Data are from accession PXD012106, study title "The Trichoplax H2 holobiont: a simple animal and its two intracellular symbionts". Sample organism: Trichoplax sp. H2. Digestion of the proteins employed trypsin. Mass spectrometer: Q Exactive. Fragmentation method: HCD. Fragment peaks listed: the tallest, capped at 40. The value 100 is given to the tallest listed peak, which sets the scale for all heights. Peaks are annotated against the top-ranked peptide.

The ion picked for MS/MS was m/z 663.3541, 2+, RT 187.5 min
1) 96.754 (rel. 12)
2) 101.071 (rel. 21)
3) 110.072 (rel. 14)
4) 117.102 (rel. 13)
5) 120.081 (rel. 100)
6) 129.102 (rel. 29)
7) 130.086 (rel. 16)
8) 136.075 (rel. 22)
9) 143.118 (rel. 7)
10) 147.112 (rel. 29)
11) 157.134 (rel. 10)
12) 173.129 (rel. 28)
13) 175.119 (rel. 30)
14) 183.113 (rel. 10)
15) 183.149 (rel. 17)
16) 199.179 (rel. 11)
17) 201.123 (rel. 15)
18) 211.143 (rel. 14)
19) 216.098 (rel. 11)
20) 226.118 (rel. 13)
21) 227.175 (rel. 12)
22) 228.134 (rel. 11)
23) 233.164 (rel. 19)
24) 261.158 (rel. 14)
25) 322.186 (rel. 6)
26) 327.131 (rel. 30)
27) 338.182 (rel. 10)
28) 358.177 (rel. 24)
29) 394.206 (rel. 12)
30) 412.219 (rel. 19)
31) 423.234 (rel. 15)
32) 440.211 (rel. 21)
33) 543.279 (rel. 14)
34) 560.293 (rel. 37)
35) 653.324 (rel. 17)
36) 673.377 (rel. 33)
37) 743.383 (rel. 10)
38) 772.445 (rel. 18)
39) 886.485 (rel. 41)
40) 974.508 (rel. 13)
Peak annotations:
imm Q	101.071
imm H	110.072
imm F	120.081
y1	175.119
internal-NT	216.098
internal-IN	228.134
y2	322.186
b3	327.131
a4	412.219
y3	423.234
b4	440.211
y4	560.293
b6	653.324
y5	673.377
y6	772.445
y7	886.485
ID: [-17.0265]-QNTINVIHTFR (high)
PTMs: cyclisation to pyroglutamate on the N-terminus
Explained intensity: 53%
Source protein: Arp2/3 complex 34 kDa subunit (TRIADDRAFT_50117, B3RQR0)
Neutral mass: 1324.694 Da
Order taken from the database: Q1-T3